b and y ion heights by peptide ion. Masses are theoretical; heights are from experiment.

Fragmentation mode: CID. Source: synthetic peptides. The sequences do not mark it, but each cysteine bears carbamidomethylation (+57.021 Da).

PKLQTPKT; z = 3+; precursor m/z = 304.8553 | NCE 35
120.066(40) "y(1)", 223.634(25) "y(4)(2+)", 226.155(75) "b(2)"
248.160(20) "y(2)", 284.676(100) "b(5)(2+)", 287.663(35) "y(5)(2+)"
333.203(5) "b(6)(2+)", 339.239(5) "b(3)", 345.213(55) "y(3)"
397.250(100) "b(7)(2+)", 408.253(35) "y(7)(2+)", 446.261(15) "y(4)"
467.298(10) "b(4)", 568.345(10) "b(5)"

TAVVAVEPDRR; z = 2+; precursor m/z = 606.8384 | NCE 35
173.092(3) "b(2)", 175.119(9) "y(1)", 272.160(19) "b(3)"
331.220(100) "y(2)", 371.229(8) "b(4)", 386.209(4) "y(6)(2+)"
421.728(12) "y(7)(2+)", 442.266(28) "b(5)", 446.247(10) "y(3)"
471.262(13) "y(8)(2+)", 519.783(1) "b(10)(2+)", 520.796(11) "y(9)(2+)"
541.334(82) "b(6)", 543.300(27) "y(4)", 556.315(4) "y(10)(2+)"
670.377(31) "b(7)", 672.342(7) "y(5)", 767.430(7) "b(8)"
771.411(5) "y(6)", 842.448(7) "y(7)", 882.457(17) "b(9)"
941.516(3) "y(8)", 1038.558(10) "b(10)"

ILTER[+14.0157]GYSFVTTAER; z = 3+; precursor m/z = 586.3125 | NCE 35
227.175(4) "b(2)", 289.151(4) "y(5)(2+)", 304.162(4) "y(2)"
328.223(1) "b(3)", 338.685(3) "y(6)(2+)", 375.199(12) "y(3)"
412.219(4) "y(7)(2+)", 424.237(4) "b(7)(2+)", 455.735(5) "y(8)(2+)"
457.266(3) "b(4)", 467.753(4) "b(8)(2+)", 476.246(22) "y(4)"
537.267(3) "y(9)(2+)", 541.287(16) "b(9)(2+)", 565.777(8) "y(10)(2+)"
577.294(100) "y(5)", 590.822(1) "b(10)(2+)", 627.382(3) "b(5)"
641.346(16) "b(11)(2+)", 650.836(7) "y(11)(2+)", 676.362(20) "y(6)"
684.404(3) "b(6)", 691.869(4) "b(12)(2+)", 715.357(4) "y(12)(2+)"
727.388(3) "b(13)(2+)", 765.881(67) "y(13)(2+)", 791.909(1) "b(14)(2+)"
822.423(8) "y(14)(2+)", 823.431(6) "y(7)", 847.467(4) "b(7)"
910.463(5) "y(8)", 934.499(4) "b(8)", 1081.568(7) "b(9)"
1180.636(2) "b(10)"

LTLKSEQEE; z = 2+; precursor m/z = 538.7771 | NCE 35
215.139(34) "b(2)", 277.103(14) "y(2)", 328.223(3) "b(3)"
400.729(4) "b(7)(2+)", 405.162(10) "y(3)", 431.711(5) "y(7)(2+)"
456.318(43) "b(4)", 465.251(34) "b(8)(2+)", 482.235(6) "y(8)(2+)"
543.350(3) "b(5)", 621.236(34) "y(5)", 672.393(18) "b(6)"
749.331(30) "y(6)", 800.451(62) "b(7)", 862.415(100) "y(7)"
929.494(62) "b(8)", 963.463(10) "y(8)"

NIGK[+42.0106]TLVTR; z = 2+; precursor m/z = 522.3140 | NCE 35
175.119(4) "y(1)", 228.134(19) "b(2)", 244.663(1) "y(4)(2+)"
276.167(12) "y(2)", 285.156(2) "b(3)", 375.235(12) "y(3)"
408.751(4) "y(7)(2+)", 455.261(12) "b(4)", 465.293(10) "y(8)(2+)"
488.319(5) "y(4)", 556.309(2) "b(5)", 589.367(21) "y(5)"
669.393(6) "b(6)", 759.472(5) "y(6)", 768.461(8) "b(7)"
816.494(100) "y(7)", 869.509(5) "b(8)"

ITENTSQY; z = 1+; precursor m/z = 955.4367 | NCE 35
310.140(4) "y(2)", 344.182(2) "b(3)", 397.172(4) "y(3)"
458.225(9) "b(4)", 498.219(10) "y(4)", 559.272(30) "b(5)"
612.262(14) "y(5)", 646.304(19) "b(6)", 741.305(16) "y(6)"
774.363(100) "b(7)", 842.353(5) "y(7)"

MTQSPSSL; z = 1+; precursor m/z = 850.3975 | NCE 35
306.166(2) "y(3)", 403.219(100) "y(4)", 448.186(22) "b(4)"
490.251(47) "y(5)", 545.239(7) "b(5)", 618.309(23) "y(6)"
632.271(19) "b(6)", 719.303(47) "b(7)"

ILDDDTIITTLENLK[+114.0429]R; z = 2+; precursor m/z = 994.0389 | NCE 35
342.202(2) "b(3)", 417.257(9) "y(2)", 457.229(3) "b(4)"
530.341(8) "y(3)", 572.256(8) "b(5)", 644.384(34) "y(4)"
673.304(19) "b(6)", 765.928(2) "y(12)(2+)", 773.426(44) "y(5)"
786.388(25) "b(7)", 823.441(7) "y(13)(2+)", 880.955(6) "y(14)(2+)"
886.510(31) "y(6)", 899.472(14) "b(8)", 937.497(16) "y(15)(2+)"
987.558(15) "y(7)", 1088.606(100) "y(8)", 1101.567(3) "b(10)"
1201.690(89) "y(9)", 1214.651(2) "b(11)", 1314.774(15) "y(10)"
1343.694(2) "b(12)", 1415.822(8) "y(11)", 1457.737(1) "b(13)"
1530.849(2) "y(12)", 1570.821(3) "b(14)", 1760.902(2) "y(14)"
1812.959(4) "b(15)"

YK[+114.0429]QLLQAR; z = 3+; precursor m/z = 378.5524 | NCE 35
136.074(13) "immonium Y", 175.119(72) "y(1)", 187.611(14) "y(3)(2+)"
203.608(2) "b(2)(2+)", 244.153(34) "y(4)(2+)", 246.156(75) "y(2)"
267.637(7) "b(3)(2+)", 300.695(14) "y(5)(2+)", 324.179(56) "b(4)(2+)"
364.724(18) "y(6)(2+)", 374.215(27) "y(3)", 380.721(3) "b(5)(2+)"
406.208(19) "b(2)", 444.751(43) "b(6)(2+)", 480.269(3) "b(7)(2+)"
485.793(8) "y(7)(2+)", 487.299(84) "y(4)", 534.267(24) "b(3)"
600.383(10) "y(5)", 647.351(100) "b(4)", 760.435(14) "b(5)"

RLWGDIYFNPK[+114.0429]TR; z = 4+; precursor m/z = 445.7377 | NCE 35
173.440(3) "y(3)(3+)", 175.119(1) "y(1)", 228.640(1) "b(3)(2+)"
270.192(5) "b(2)", 276.167(6) "y(2)", 308.182(18) "y(4)(2+)"
314.664(7) "b(5)(2+)", 347.182(22) "y(7)(3+)", 365.204(6) "y(5)(2+)"
371.206(17) "b(6)(2+)", 384.877(26) "y(8)(3+)", 423.219(10) "y(9)(3+)"
438.738(25) "y(6)(2+)", 452.737(3) "b(7)(2+)", 456.272(8) "b(3)"
502.261(4) "b(11)(3+)", 504.253(3) "y(11)(3+)", 513.293(5) "b(4)"
518.305(1) "y(3)", 520.270(100) "y(7)(2+)", 526.272(2) "b(8)(2+)"
576.812(25) "y(8)(2+)", 583.293(3) "b(9)(2+)", 615.357(12) "y(4)"
628.320(41) "b(5)", 631.819(1) "b(10)(2+)", 634.325(4) "y(9)(2+)"
662.836(3) "y(10)(2+)", 729.400(3) "y(5)", 741.404(10) "b(6)"

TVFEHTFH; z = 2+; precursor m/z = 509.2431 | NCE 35
156.077(5) "y(1)", 201.123(16) "b(2)", 271.130(4) "y(4)(2+)"
303.145(6) "y(2)", 348.192(3) "b(3)", 404.193(7) "y(3)"
409.185(100) "y(6)(2+)", 458.719(6) "y(7)(2+)", 477.234(4) "b(4)"
541.252(16) "y(4)", 614.293(4) "b(5)", 670.294(12) "y(5)"
715.341(2) "b(6)", 817.363(70) "y(6)", 862.409(7) "b(7)"

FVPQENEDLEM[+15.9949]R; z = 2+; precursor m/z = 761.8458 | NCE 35
638.777(100) "y(10)(2+)", 922.393(1) "y(7)", 1051.436(1) "y(8)"
1276.547(3) "y(10)"